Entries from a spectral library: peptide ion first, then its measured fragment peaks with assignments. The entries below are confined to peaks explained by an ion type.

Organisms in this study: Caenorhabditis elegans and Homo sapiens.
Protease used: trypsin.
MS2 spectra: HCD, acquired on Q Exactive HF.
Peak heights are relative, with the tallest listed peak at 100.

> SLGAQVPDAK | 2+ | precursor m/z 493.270
70.065 40 P immonium
72.081 28 V immonium
84.044 28 Q-NH3 immonium
84.081 30 K-NH3 immonium
86.096 100 L/I immonium
101.071 32 Q immonium
129.102 43 y(1)-H2O
130.086 23 y(1)-NH3
147.112 33 y(1)
173.128 78 a(2)
183.113 7 b(2)-H2O
201.123 21 b(2)
218.150 13 y(2)
257.125 8 GAQ internal
258.144 7 b(3)
325.188 10 QVP internal
430.227 19 y(4)
785.408 9 y(8)
Conf.: 98%

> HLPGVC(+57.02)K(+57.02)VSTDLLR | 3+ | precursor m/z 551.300
133.043 7 C(cam) immonium
175.119 36 y(1)
223.155 100 a(2)
251.150 87 b(2)
254.149 7 PGV internal
401.286 20 y(3)
414.181 8 PGVC(+57.02) internal
599.298 11 PGVC(+57.02)K(+57.02) internal
617.363 9 y(5)
701.381 11 y(12)^2+
704.395 34 y(6)
803.459 30 y(7)
988.582 12 y(8)
1148.613 14 y(9)
Conf.: 90%

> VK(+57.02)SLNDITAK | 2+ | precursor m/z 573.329
84.081 70 K-NH3 immonium
86.096 78 L/I immonium
129.102 88 y(1)-H2O
130.086 38 y(1)-NH3
147.113 100 y(1)
200.139 7 y(2)-H2O
201.123 15 y(2)-NH3
218.149 37 y(2)
230.078 8 ND internal
268.166 61 b(2)-NH3
285.192 15 b(2)
301.187 21 y(3)-H2O
319.197 37 y(3)
430.190 19 SLND internal
432.280 19 y(4)
523.792 7 y(9)^2+
661.352 12 y(6)
697.344 6 b(6)-NH3
714.377 22 b(6)
774.434 19 y(7)
843.454 6 y(8)-H2O
861.470 86 y(8)
Conf.: 90%